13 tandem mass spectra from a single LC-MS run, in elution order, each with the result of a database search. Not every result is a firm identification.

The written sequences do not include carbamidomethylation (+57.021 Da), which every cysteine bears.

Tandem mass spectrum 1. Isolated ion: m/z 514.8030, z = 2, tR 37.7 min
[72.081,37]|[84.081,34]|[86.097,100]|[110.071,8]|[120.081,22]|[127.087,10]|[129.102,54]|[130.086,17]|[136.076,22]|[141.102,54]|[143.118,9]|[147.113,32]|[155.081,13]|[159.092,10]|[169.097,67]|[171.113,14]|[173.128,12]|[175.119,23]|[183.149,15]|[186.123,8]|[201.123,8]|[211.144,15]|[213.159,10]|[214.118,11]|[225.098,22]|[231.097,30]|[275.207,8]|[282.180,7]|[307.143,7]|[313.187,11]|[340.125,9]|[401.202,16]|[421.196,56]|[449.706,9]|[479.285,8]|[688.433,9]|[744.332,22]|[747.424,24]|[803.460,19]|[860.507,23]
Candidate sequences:
- [+26.0157]-AAIEETLKK (50%)
Measured neutral mass: 1027.591 Da
Assignments:
y1 +K	147.113
y2 +K	275.207
y6	747.424
y7 +I	860.507
b2 +[+26.0157]-AA	169.097
b3 +I	282.180
y1-H2O	129.102
y1-NH3	130.086
a2	141.102
immonium K-NH3	84.081
immonium L/I	86.097

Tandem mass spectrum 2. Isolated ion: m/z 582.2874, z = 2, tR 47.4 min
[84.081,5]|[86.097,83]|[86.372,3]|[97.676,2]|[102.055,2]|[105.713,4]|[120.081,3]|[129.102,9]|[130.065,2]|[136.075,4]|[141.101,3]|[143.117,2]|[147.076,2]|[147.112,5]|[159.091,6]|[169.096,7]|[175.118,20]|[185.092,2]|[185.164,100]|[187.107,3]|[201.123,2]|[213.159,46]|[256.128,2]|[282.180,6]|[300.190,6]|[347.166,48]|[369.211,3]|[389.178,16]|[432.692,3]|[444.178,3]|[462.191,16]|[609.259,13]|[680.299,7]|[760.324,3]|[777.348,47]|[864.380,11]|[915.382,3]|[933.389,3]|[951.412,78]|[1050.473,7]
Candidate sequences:
- IVSSPAFN[+0.9840]GDR (99%)
Formula: C50H78N14O18 | Precursor error: -1.4 ppm | Explained intensity: 91% | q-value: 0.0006 | Measured neutral mass: 1162.560 Da | Order not shown by the fragments: G9-D10
Assignments:
y1 +R	175.118
y3 +GD	347.166
y4 +N[+0.9840]	462.191
y5 +F	609.259
y6 +A	680.299
y7 +P	777.348
y7^2+	389.178
y8 +S	864.380
y8^2+	432.692
y9 +S	951.412
y10 +V	1050.473
b2 +IV	213.159
b3 +S	300.190
y4-H2O	444.178
y7-NH3	760.324
b3-H2O	282.180
b4-H2O	369.211
a2	185.164
int PA-CO	141.101
int PA	169.096
int SP	185.092
int VS	187.107
int SPA	256.128
immonium L/I	86.097
immonium F	120.081

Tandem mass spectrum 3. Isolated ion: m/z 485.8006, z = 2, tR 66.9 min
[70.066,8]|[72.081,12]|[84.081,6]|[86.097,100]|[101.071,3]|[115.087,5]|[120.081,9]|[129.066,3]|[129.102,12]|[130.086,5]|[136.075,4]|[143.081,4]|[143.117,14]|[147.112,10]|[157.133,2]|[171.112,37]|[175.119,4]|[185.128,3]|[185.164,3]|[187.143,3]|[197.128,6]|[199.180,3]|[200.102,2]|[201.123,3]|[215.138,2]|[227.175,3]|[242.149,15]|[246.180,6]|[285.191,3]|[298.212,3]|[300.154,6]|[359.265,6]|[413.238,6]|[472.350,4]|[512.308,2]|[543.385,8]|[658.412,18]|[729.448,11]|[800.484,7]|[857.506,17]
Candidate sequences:
- LGAAN[+0.9840]ALLVK (99%)
Formula: C44H79N11O13 | Precursor error: +0.8 ppm | Explained intensity: 87% | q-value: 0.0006 | Measured neutral mass: 969.587 Da | Order not shown by the fragments: none
Assignments:
y1 +K	147.112
y2 +V	246.180
y3 +L	359.265
y4 +L	472.350
y5 +A	543.385
y6 +N[+0.9840]	658.412
y7 +A	729.448
y8 +A	800.484
y9 +G	857.506
b2 +LG	171.112
b3 +A	242.149
y1-H2O	129.102
y1-NH3	130.086
a2	143.117
int GA-CO	101.071
int AA-CO	115.087
int GA	129.066
int AA	143.081
int AL-CO	157.133
int AL	185.128
int LL-CO	199.180
int GAA	200.102
int LL	227.175
int ALL	298.212
int N[+0.9840]AL	300.154
int N[+0.9840]ALL	413.238
immonium V	72.081
immonium K-NH3	84.081
immonium L/I	86.097

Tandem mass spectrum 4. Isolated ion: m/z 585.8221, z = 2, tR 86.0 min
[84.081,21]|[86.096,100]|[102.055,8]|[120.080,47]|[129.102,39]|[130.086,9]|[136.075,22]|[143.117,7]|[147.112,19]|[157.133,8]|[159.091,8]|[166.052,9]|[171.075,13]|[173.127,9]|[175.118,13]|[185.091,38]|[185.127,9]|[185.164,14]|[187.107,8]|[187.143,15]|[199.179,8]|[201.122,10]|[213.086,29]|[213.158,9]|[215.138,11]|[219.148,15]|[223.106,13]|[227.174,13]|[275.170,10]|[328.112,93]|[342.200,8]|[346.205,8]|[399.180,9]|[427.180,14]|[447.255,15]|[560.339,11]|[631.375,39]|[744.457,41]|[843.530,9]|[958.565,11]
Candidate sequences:
- [+26.0157]-DADVIAITAGAK (85%)
Precursor error: +0.4 ppm | Explained intensity: 72% | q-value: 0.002 | Measured neutral mass: 1169.630 Da | Order not shown by the fragments: D1-A2, G10-A11
Assignments:
y1 +K	147.112
y3 +GA	275.170
y4 +A	346.205
y5 +T	447.255
y6 +I	560.339
y7 +A	631.375
y8 +I	744.457
y9 +V	843.530
b2 +[+26.0157]-DA	213.086
b3 +D	328.112
b4 +V	427.180
y1-H2O	129.102
y1-NH3	130.086
y2-NH3	201.122
a2	185.091
int IA-CO	157.133
int IA	185.127
int VI-CO	185.164
int IT-CO	187.143
int VI	213.158
int IT	215.138
immonium K-NH3	84.081
immonium L/I	86.096

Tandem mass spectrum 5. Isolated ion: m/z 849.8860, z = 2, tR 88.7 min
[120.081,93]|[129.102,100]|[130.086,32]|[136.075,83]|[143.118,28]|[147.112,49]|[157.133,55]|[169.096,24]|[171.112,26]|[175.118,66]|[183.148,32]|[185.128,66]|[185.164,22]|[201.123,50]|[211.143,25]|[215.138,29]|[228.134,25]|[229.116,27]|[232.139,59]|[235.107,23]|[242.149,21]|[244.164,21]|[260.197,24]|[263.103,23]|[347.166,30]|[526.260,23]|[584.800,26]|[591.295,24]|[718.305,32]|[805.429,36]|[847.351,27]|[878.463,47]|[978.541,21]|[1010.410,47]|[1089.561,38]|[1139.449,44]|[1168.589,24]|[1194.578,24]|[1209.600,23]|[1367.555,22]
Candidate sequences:
- AIFN[+0.9840]LEYEANADN[+0.9840]GR (98%)
Formula: C73H107N19O28 | Precursor error: +2.4 ppm | Explained intensity: 50% | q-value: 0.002 | Measured neutral mass: 1697.757 Da | Order not shown by the fragments: A1-I2, N4-L5, A9-D12
Assignments:
y1 +R	175.118
y2 +G	232.139
y3 +N[+0.9840]	347.166
y7	718.305
y8 +E	847.351
y9 +Y	1010.410
y10 +E	1139.449
y12 +N[+0.9840]L	1367.555
b2 +AI	185.128
a2	157.133
int N[+0.9840]L-CO	201.123
int N[+0.9840]L	229.116
int FN[+0.9840]-CO	235.107
int FN[+0.9840]	263.103
immonium F	120.081
immonium Y	136.075

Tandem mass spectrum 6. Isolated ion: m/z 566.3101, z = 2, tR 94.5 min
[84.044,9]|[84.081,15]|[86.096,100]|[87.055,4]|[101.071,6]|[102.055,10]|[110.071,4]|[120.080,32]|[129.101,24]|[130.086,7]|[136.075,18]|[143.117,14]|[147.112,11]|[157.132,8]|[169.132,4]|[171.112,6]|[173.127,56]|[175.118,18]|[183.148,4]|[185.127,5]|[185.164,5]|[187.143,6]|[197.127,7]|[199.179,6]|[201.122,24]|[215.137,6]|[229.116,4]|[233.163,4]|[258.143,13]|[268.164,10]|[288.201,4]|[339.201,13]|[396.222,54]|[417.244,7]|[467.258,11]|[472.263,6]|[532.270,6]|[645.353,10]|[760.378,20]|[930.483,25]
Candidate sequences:
- SLGIDIDLER isolated at M+1 (98%)
Formula: C48H83N13O18 | Explained intensity: 54% | Measured neutral mass: 1130.606 Da (M+1 peak) | Order not shown by the fragments: S1-L2, L8-E9
Assignments:
y1 +R	175.118
y3 +LE	417.244
y4 +D	532.270
y5 +I	645.353
y6 +D	760.378
y8 +GI	930.483
b2 +SL	201.122
b3 +G	258.143
a2	173.127
int LG-CO	143.117
int LG	171.112
int ID	229.116
immonium E-H2O	84.044
immonium L/I	86.096
immonium E	102.055

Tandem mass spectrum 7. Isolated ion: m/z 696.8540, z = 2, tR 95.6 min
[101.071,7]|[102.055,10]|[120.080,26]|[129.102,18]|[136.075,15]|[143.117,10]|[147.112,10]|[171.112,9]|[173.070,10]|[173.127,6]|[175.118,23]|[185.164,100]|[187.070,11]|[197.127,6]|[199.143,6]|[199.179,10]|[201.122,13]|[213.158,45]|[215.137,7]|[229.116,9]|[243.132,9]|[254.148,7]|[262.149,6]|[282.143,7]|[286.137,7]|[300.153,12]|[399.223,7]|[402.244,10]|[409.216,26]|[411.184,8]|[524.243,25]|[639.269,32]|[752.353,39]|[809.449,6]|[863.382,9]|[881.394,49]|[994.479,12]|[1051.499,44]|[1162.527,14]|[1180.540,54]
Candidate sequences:
- IVQ[+0.9840]GLEIDDFSR (99%)
Formula: C61H97N15O22 | Precursor error: +0.1 ppm | Explained intensity: 83% | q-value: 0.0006 | Measured neutral mass: 1391.693 Da | Order not shown by the fragments: I1-V2
Assignments:
y1 +R	175.118
y2 +S	262.149
y3 +F	409.216
y4 +D	524.243
y5 +D	639.269
y6 +I	752.353
y7 +E	881.394
y8 +L	994.479
y9 +G	1051.499
y10 +Q[+0.9840]	1180.540
b2 +IV	213.158
b4 +Q[+0.9840]G	399.223
y7-H2O	863.382
y10-H2O	1162.527
a2	185.164
int GL-CO	143.117
int GL	171.112
int Q[+0.9840]G	187.070
int VQ[+0.9840]-CO	201.122
int LE-CO	215.137
int VQ[+0.9840]	229.116
int LE	243.132
int VQ[+0.9840]G	286.137
int Q[+0.9840]GL	300.153
immonium E	102.055
immonium F	120.080

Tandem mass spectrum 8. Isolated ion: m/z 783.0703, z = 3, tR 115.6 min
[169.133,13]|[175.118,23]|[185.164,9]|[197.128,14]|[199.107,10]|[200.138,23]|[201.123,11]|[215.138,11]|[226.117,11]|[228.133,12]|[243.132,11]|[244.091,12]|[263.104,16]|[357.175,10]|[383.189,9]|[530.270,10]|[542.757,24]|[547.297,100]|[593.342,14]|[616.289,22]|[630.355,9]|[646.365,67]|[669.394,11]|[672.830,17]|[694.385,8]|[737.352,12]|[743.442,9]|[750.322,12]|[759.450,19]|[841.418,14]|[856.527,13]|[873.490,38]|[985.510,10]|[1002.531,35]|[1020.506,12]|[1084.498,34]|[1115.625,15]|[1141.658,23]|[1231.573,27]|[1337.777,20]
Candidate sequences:
- RPPLETM[+15.9949]QDFLENIVPQFR isolated at M+1 (99%)
Formula: C105H164N28O31S | Explained intensity: 82% | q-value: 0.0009 | Measured neutral mass: 2346.189 Da (M+1 peak) | Order not shown by the fragments: R1-E5, Q8-D9, P16-F18
Assignments:
y1 +R	175.118
y4 +PQF	547.297
y5 +V	646.365
y6 +I	759.450
y7 +N	873.490
y8 +E	1002.531
y9 +L	1115.625
b5	593.342
b6 +T	694.385
b7 +M[+15.9949]	841.418
b9 +QD	1084.498
b9^2+	542.757
b10 +F	1231.573
b10^2+	616.289
b11^2+ +L	672.830
b12^2+ +E	737.352
y4-NH3	530.270
y8-NH3	985.510
b9-CH4SO	1020.506
int VP-CO	169.133
int VP	197.128
int NI-CO	200.138
int LE-CO	215.138
int PQ	226.117
int NI	228.133
int LE	243.132
int QD	244.091
int DF	263.104
int LEN	357.175

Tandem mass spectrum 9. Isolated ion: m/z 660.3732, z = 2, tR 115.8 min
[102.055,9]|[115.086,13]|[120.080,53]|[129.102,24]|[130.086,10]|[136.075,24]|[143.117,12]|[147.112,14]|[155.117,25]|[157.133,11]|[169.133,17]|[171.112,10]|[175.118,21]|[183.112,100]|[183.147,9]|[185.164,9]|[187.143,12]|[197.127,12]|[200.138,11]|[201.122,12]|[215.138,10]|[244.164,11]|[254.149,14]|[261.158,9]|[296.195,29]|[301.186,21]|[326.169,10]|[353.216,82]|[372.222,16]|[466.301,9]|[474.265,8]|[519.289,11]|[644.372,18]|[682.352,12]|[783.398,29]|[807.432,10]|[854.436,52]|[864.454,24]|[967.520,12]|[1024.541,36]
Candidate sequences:
- [+26.0157]-VGLGLATYFAGPK (90%)
Precursor error: +2.5 ppm | Explained intensity: 71% | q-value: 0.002 | Measured neutral mass: 1318.732 Da | Order not shown by the fragments: V1-G2
Assignments:
y1 +K	147.112
y2 +P	244.164
y3 +G	301.186
y4 +A	372.222
y5 +F	519.289
y6 +Y	682.352
y7 +T	783.398
y8 +A	854.436
y9 +L	967.520
y10 +G	1024.541
b2 +[+26.0157]-VG	183.112
b3 +L	296.195
b4 +G	353.216
b5 +L	466.301
y1-H2O	129.102
y1-NH3	130.086
a2	155.117
int GL-CO	143.117
int GL	171.112
immonium F	120.080
immonium Y	136.075

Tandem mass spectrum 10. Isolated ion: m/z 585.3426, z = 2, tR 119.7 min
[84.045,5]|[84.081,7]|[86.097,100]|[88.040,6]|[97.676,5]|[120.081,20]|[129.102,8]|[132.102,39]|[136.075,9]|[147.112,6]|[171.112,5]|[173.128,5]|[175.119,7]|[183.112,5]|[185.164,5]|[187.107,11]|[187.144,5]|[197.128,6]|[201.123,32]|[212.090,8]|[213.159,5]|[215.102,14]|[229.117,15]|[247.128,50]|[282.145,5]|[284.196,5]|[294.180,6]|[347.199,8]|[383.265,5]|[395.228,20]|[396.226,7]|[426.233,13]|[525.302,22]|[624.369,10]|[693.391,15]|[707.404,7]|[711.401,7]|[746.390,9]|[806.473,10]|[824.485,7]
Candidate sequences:
- VPTINVSLVDL (99%)
Formula: C53H92N12O17 | Precursor error: +0.3 ppm | Explained intensity: 71% | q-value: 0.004 | Measured neutral mass: 1168.671 Da | Order not shown by the fragments: V1-P2, T3-N5
Assignments:
y1 +L	132.102
y2 +D	247.128
b2 +VP	197.128
b5 +TIN	525.302
b6 +V	624.369
b7 +S	711.401
b8 +L	824.485
y2-H2O	229.117
b7-H2O	693.391
b8-H2O	806.473
int SL-CO	173.128
int SL-H2O	183.112
int LV-CO	185.164
int VS	187.107
int SL	201.123
int LV	213.159
int VD	215.102
int PTIN	426.233
immonium L/I	86.097
immonium D	88.040

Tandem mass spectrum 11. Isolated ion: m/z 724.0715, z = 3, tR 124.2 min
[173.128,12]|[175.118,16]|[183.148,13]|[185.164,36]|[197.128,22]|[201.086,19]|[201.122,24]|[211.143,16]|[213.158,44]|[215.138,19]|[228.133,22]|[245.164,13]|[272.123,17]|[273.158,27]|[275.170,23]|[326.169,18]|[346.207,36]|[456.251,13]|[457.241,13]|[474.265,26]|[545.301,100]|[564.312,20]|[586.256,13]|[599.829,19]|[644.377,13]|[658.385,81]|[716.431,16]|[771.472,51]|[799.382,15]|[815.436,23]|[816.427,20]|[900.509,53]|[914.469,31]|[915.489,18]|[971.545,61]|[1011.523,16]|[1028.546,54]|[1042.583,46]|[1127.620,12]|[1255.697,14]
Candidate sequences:
- VIVQGFGNVGGVAAELLAQAGAK isolated at M+1 (98%)
Formula: C97H161N27O29 | Explained intensity: 68% | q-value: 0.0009 | Measured neutral mass: 2169.193 Da (M+1 peak) | Order not shown by the fragments: V1-I2, V3-F6, G7-N8, G21-K23
Assignments:
y3 +GAK	275.170
y4 +A	346.207
y5 +Q	474.265
y6 +A	545.301
y6^2+	273.158
y7 +L	658.385
y8 +L	771.472
y9 +E	900.509
y11 +AA	1042.583
y14 +GGV	1255.697
b2 +VI	213.158
b6	644.377
b8 +GN	815.436
b11 +VGG	1028.546
b12 +V	1127.620
y2-NH3	201.122
y5-NH3	457.241
b11-NH3	1011.523
a2	185.164
int AE	201.086
int VQ	228.133
int AAE	272.123

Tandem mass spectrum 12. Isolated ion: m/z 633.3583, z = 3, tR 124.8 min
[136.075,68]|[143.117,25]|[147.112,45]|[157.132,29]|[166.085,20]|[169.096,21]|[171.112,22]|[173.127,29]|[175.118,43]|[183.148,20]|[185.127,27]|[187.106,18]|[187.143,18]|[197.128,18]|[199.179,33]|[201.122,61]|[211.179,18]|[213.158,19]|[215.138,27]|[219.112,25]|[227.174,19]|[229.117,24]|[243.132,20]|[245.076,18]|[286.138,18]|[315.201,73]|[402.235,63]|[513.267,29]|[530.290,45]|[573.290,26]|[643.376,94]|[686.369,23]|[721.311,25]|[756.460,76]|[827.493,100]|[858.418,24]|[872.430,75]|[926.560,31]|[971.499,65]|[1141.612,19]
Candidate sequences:
- SKN[+0.9840]ELIADVVALLQSPAK isolated at M+1 (90%)
Formula: C84H145N21O28 | Explained intensity: 76% | Measured neutral mass: 1897.053 Da (M+1 peak) | Order not shown by the fragments: S1-N3, E4-L5, A7-D8, P16-A17
Assignments:
y1 +K	147.112
y3 +PA	315.201
y4 +S	402.235
y5 +Q	530.290
y6 +L	643.376
y7 +L	756.460
y8 +A	827.493
y9 +V	926.560
b3^2+ +SKN[+0.9840]	166.085
b5 +EL	573.290
b6 +I	686.369
b8 +AD	872.430
b9 +V	971.499
b11 +VA	1141.612
y2-NH3	201.122
y5-NH3	513.267
int VA-CO	143.117
int IA-CO	157.132
int PA	169.096
int VA	171.112
int IA	185.127
int LI-CO	199.179
int EL-CO	215.138
int LI	227.174
int EL	243.132
int N[+0.9840]E	245.076
int ADV	286.138

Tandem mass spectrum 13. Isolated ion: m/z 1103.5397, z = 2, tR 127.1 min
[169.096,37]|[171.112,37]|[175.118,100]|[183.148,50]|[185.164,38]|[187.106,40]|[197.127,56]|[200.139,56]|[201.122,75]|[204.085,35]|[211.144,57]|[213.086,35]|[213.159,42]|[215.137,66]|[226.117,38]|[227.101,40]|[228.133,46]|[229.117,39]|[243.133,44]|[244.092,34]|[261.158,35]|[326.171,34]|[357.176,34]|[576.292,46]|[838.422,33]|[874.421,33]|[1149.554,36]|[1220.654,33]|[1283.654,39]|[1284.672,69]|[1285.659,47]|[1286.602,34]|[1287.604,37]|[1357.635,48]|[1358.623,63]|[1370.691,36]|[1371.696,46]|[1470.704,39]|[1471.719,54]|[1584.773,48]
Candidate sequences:
- QDTYLLLADFADYVATQEK isolated at M+2 (70%)
Measured neutral mass: 2205.065 Da (M+2 peak)
Assignments:
y5	576.292
y7 +YV	838.422
y11	1286.602
y12 +A	1357.635
y13 +L	1470.704
b2 +QD	244.092
y11 isotope	1287.604
y13 isotope	1471.719

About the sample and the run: Peptides were produced with trypsin as the protease. Measured on Q Exactive Plus (HCD).